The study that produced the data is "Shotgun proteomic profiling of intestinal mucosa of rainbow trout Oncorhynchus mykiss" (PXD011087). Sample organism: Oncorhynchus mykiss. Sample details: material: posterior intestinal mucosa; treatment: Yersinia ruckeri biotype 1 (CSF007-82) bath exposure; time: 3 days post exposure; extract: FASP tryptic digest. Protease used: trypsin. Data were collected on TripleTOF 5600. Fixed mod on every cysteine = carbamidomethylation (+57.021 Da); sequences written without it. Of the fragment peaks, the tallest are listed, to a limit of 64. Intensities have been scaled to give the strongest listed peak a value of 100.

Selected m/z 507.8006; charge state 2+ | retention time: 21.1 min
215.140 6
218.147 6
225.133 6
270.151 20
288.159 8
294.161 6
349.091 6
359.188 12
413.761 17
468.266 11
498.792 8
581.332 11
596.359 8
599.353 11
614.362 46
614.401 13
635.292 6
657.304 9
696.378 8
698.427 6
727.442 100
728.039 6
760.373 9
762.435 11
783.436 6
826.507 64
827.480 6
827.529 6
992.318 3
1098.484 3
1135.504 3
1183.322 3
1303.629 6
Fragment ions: 359.188 (y3 +PDK), 614.362 (y5 +VR), 727.442 (y6 +I), 826.507 (y7 +V), 413.761 (y7²⁺), 288.159 (b3 +STV), 596.359 (y5-H2O), 498.792 (prec-H2O²⁺)
Plausible peptides: {"STVIVRPDK": "99%"}
Modifications: none; Chemical formula: C44H79N13O14; Error: -0.3 ppm; Matched intensity: 59%; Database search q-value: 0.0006; Protein match: Amine oxidase (aoc1, A0A8C7QUT4); Protein's organism: Oncorhynchus mykiss; Order taken from the database: S1-T2, V5-R6, P7-K9